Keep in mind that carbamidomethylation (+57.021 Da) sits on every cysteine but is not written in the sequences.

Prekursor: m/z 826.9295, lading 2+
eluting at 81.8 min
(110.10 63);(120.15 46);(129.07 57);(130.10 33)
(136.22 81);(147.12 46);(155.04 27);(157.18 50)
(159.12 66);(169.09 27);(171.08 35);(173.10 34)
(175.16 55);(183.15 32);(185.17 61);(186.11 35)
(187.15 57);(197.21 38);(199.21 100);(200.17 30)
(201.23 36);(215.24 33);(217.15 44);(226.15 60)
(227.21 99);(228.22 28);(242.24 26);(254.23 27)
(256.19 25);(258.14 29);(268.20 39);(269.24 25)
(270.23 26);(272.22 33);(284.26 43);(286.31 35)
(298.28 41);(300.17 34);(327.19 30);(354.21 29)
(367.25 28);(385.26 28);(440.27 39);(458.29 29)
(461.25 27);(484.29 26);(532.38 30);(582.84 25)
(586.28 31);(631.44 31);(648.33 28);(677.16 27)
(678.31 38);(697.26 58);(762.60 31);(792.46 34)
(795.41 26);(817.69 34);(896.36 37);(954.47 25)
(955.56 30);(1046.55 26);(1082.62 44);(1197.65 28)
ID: SVISALWTFEEKDK
Assignment confidence: 99%
PTMs: none
Precursor error: -0.8 ppm
Explained intensity: 22%
Bonds covered: 8 of 13
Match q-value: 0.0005
Stretches of unproven order: S1-V2, S4-A5, E10-D13
Matched peaks: 147.12 (y1), 648.33 (y5), 795.41 (y6), 896.36 (y7), 1082.62 (y8), 187.15 (b2), 300.17 (b3), 458.29 (b5), 129.07 (y1-H2O), 169.09 (b2-H2O), 440.27 (b5-H2O), 272.22 (a3), 817.69 (prec-H2O++), 120.15 (Imm-F)

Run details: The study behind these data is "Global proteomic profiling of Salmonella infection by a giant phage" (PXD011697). Material from Salmonella phage SPN3US was analysed. Sample details: material: cells; medium: M9CA medium with glucose. Digestion: trypsin. MS/MS acquired on Orbitrap Fusion Lumos. Fragment masses are of low resolution, good to about 0.5 m/z.